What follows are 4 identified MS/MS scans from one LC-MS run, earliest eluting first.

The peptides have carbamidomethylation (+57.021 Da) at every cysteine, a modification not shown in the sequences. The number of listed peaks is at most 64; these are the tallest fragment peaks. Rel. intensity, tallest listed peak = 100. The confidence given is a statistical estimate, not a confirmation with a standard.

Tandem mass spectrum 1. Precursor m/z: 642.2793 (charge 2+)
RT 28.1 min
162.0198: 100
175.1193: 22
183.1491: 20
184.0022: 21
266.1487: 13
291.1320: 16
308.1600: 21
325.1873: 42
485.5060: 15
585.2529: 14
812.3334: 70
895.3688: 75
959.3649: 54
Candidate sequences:
1. NPIM[+15.9949]SQCFDR	90%
Formula: C52H82N16O18S2
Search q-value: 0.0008
Source protein: Unconventional myosin-Ic (MYO1C, O00159)
Ion assignments: y1 = 175.12, b3-NH3 = 308.16, b3 = 325.19, y9^2+ = 585.25, y6 = 812.33, y7-CH4SO = 895.37, y7 = 959.36

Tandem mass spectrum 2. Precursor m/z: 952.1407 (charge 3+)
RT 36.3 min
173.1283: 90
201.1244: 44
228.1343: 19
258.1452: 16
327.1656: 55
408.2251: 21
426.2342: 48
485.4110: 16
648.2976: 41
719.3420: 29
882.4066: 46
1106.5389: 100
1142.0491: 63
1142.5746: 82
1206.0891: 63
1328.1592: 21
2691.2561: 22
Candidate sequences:
1. SLGSVQAPSYGARPVSSAASVYAGAGGSGSR	90%
Formula: C120H192N38O43
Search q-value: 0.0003
Source protein: Keratin, type I cytoskeletal 18 (KRT18, P05783)
Ion assignments: a2 = 173.13, b2 = 201.12, int. VQ = 228.13, b3 = 258.15, b4-H2O = 327.17, b5-H2O = 426.23, y9 = 719.34, y10 = 882.41, y24^2+ = 1106.54, y25^2+ = 1142.05, y26^2+ = 1206.09

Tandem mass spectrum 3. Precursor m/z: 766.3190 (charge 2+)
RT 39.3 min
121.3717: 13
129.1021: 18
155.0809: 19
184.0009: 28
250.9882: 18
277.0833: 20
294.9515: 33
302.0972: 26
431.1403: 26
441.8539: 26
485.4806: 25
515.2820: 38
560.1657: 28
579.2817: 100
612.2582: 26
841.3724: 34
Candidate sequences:
1. [+42.0106]-SGDEM[+15.9949]IFDPTM[+15.9949]SK	90%
Formula: C63H98N14O26S2
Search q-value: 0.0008
Source protein: Eukaryotic translation initiation factor 2 subunit 2 (EIF2S2, P20042)
Ion assignments: y1-H2O = 129.10, int. EM[+15.9949] = 277.08, b3 = 302.10, b4 = 431.14, y5-CH4SO = 515.28, b5-H2O = 560.17, y5 = 579.28, y7 = 841.37

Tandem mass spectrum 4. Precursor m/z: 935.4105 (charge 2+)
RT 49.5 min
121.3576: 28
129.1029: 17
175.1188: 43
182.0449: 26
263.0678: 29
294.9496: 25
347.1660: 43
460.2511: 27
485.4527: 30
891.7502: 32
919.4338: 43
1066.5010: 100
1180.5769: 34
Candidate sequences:
1. DM[+15.9949]NQGELFDCALLGDR	90%
Formula: C76H120N22O29S2
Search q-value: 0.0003
Source protein: Deubiquitinating protein VCPIP1 (VCPIP1, Q96JH7)
Ion assignments: y1 = 175.12, b2 = 263.07, y3 = 347.17, y4 = 460.25, y8 = 919.43, y9 = 1066.50

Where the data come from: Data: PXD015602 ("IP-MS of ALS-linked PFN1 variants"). Sample from Homo sapiens. Recorded for this sample: extract: immunoprecipitation of PFN1. Peptides were produced with trypsin as the protease. Peptides were fragmented with HCD and the spectra were recorded on Q Exactive.